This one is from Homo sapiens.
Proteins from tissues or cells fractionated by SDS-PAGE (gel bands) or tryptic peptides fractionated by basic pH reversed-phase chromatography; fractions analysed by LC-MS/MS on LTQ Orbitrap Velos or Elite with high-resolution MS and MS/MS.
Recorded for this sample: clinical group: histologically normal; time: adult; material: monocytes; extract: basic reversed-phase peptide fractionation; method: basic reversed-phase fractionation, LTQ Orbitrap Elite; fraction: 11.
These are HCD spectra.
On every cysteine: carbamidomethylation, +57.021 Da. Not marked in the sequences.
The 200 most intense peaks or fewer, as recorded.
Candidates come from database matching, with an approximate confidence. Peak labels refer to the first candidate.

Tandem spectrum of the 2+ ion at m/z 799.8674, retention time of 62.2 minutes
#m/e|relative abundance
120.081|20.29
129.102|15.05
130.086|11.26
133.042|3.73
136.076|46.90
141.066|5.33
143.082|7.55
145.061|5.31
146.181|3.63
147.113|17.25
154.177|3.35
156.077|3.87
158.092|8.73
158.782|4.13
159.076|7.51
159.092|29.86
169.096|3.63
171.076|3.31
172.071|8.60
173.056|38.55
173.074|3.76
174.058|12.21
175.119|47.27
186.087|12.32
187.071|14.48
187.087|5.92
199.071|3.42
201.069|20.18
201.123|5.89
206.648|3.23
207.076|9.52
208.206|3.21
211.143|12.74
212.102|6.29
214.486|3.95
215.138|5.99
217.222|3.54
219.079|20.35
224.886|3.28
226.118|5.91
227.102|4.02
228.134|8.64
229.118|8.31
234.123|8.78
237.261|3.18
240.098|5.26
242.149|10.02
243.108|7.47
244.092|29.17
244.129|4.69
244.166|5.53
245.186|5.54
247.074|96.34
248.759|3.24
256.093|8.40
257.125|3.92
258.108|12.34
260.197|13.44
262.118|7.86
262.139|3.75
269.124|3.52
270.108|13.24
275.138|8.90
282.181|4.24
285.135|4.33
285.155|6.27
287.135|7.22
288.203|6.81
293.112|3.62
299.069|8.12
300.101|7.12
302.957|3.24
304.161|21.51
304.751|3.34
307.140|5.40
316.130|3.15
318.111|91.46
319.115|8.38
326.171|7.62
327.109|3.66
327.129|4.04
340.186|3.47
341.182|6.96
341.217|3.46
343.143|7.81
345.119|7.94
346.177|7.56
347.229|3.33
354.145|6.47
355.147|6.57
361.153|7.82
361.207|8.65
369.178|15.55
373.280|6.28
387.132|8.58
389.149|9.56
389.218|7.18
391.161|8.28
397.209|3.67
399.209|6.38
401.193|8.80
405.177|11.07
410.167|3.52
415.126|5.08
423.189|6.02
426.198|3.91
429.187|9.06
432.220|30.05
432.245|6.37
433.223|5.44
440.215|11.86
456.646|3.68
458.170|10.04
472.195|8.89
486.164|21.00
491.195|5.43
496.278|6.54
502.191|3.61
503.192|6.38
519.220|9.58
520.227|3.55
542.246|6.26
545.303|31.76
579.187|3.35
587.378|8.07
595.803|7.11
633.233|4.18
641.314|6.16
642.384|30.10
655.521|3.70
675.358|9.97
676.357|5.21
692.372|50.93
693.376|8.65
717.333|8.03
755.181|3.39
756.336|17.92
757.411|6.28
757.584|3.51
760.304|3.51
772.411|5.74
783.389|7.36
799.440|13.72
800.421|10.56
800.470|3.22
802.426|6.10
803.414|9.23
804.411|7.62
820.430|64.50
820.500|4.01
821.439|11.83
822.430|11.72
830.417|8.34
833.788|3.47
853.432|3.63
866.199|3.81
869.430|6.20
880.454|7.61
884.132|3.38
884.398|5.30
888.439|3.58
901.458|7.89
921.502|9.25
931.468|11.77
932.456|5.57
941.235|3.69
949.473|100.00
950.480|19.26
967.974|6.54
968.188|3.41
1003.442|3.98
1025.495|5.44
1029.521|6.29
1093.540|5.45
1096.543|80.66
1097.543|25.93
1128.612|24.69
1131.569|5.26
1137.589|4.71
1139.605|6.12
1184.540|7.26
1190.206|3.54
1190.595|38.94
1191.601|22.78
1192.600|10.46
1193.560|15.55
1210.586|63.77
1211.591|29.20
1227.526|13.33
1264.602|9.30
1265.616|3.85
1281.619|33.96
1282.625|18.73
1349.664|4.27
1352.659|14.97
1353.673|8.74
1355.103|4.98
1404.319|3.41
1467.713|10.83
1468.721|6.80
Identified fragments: 949.47 [y7], 247.07 [b2], 318.11 [b3], 1096.54 [y8], 820.43 [y6], 1210.59 [y9], 692.37 [y5], 175.12 [y1], 1281.62 [y10], 545.30 [y4], 432.22 [y3], 1211.59 [y9 iso1], 1097.54 [y8 iso1], 304.16 [y2], 486.16 [b5-NH3], 219.08 [a2], 120.08 [imm. F], 950.48 [y7 iso1], 1282.63 [y10 iso1], 1193.56 [y9-NH3], 1352.66 [y11], 187.07 [DA internal], 258.11 [EQ internal], 186.09 [AN internal], 821.44 [y6 iso1], 931.47 [y7-H2O], 405.18 [FEQ internal], 242.15 [LQ internal], 519.22 [NFEQ internal], 389.15 [b4], 1264.60 [y10-NH3], 234.12 [NF-CO internal], 1353.67 [y11 iso1], 158.09 [y1-NH3], 693.38 [y5 iso1], 319.12 [b3 iso1], 391.16 [NFE internal], 262.12 [NF internal], 361.15 [a4], 143.08 [AA internal], 159.08 [DA-CO internal], 287.14 [y2-NH3], 389.22 [QFL internal], 300.10 [b3-H2O], 503.19 [b5], 641.31 [y10²⁺], 802.43 [y6-H2O], 433.22 [y3 iso1], 240.10 [EQ-H2O internal], 633.23 [b6-NH3], 257.13 [AAN internal], 520.23 [NFEQ internal iso1]
Proposed sequence: MDAANFEQFLQER
Assignment confidence: 99%
Alternative assignments: -
Modified residues: none | Elemental formula: C69H103N19O23S | Calculated monoisotopic mass: 1597.7195 Da | Precursor mass error: +0.5 ppm | Backbone bonds with an ion: 11 of 12 | Residues whose order the peaks leave open: M1-D2